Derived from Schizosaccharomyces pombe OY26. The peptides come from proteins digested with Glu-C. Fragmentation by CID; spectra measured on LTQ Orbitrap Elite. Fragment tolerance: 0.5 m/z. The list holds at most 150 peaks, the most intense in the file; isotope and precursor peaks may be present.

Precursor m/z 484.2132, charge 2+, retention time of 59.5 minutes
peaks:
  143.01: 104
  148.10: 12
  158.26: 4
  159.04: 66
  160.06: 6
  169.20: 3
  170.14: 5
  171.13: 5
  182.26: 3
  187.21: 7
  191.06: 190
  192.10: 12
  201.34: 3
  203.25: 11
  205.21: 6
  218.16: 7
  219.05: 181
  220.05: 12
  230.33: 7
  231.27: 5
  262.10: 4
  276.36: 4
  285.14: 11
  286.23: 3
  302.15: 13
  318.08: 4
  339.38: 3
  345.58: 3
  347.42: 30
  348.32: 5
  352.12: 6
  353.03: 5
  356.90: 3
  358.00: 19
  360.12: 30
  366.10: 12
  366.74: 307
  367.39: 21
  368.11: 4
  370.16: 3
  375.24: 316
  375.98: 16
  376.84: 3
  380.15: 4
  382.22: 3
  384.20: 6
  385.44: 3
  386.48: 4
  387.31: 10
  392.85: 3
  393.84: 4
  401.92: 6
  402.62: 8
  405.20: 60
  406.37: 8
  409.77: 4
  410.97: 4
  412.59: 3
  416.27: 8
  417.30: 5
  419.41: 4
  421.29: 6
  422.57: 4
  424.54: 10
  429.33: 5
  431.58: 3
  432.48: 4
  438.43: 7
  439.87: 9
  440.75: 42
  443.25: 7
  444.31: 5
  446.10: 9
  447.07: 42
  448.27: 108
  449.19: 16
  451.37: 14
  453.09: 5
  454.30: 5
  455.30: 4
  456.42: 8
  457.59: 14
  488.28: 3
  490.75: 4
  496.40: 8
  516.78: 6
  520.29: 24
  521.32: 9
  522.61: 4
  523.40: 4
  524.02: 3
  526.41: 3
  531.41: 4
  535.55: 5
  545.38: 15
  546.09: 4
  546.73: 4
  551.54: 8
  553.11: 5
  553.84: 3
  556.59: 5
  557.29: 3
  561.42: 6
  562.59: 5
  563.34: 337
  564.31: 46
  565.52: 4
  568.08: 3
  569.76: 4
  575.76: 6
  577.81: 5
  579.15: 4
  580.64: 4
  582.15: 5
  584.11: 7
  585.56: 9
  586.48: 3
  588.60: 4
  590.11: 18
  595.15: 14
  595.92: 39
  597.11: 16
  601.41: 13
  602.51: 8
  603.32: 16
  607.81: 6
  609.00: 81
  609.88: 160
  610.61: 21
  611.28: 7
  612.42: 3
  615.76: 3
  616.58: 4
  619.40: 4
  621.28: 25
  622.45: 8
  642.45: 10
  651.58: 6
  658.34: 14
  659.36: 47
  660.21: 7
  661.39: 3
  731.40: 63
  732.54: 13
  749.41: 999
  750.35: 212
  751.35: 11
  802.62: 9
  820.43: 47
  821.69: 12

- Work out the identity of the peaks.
  347.42 y3, 448.27 y4, 563.34 y5, 749.41 y6, 440.75 y7++, 405.20 b3, 520.29 b4, 621.28 b5, 820.43 b7, 191.06 a2, 219.05 b2 or y2, 375.24 y6++ or b6++, 159.04 Imm-W, 406.37 b3 M+1, 449.19 y4 M+1, 521.32 b4 M+1, 564.31 y5 M+1, 622.45 b5 M+1, 750.35 y6 M+1

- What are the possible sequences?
  SMWDTKAE - firm